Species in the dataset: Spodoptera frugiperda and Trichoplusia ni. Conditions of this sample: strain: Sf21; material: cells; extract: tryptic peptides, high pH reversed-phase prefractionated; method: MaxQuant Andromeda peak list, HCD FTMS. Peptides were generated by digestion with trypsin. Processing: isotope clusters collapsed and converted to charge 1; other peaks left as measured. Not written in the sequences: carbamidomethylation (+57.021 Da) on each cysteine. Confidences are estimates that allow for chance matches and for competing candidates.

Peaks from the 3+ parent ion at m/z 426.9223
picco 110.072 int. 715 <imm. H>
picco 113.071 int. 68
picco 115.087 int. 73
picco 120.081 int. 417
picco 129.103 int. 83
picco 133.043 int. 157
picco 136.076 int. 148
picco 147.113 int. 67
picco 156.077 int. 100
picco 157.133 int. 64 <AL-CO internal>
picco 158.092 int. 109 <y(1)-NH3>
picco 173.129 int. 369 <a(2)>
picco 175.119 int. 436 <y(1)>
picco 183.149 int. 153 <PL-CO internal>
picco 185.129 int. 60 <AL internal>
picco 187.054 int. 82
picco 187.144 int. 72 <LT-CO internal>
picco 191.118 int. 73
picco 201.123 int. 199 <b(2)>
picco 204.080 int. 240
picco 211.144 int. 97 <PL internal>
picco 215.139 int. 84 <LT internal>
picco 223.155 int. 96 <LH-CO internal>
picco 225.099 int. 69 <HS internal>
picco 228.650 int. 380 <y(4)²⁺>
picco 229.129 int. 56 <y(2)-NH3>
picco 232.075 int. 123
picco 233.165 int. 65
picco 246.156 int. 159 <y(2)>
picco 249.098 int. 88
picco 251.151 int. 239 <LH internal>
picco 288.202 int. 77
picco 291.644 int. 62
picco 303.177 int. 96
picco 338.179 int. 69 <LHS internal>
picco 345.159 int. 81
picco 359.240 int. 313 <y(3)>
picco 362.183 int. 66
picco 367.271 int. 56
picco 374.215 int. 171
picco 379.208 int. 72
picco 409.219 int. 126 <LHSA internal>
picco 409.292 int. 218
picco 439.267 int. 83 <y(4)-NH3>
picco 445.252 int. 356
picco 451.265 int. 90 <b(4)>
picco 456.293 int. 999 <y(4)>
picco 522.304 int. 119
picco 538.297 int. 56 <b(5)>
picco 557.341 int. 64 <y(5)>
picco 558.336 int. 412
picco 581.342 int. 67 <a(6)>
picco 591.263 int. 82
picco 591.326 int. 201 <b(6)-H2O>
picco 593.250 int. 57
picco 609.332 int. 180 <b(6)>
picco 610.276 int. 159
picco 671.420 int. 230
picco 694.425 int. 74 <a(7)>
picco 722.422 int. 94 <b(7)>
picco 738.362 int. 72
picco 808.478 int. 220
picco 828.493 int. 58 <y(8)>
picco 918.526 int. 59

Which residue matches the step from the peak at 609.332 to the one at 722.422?
Between the peaks lies a gap of 113.090, matching leucine or isoleucine (L/I), for which the residue mass is 113.084.

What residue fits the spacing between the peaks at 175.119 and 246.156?
That is a gap of 71.037, so it matches alanine (A) (residue mass 71.037).

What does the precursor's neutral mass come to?
Computed: 1277.745 Da. Method: (m/z − 1.00728) × 3.

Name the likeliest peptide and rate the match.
{"SLLHSALTPLAR": "99%"}

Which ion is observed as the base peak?
The peak at m/z 456.293 is assigned to y(4), which represents the last 4 residues (PLAR), charge 1+.

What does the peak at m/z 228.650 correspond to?
Ion: y(4)²⁺. m/z: 228.650. Corresponds to the last 4 residues (PLAR), charge 2+.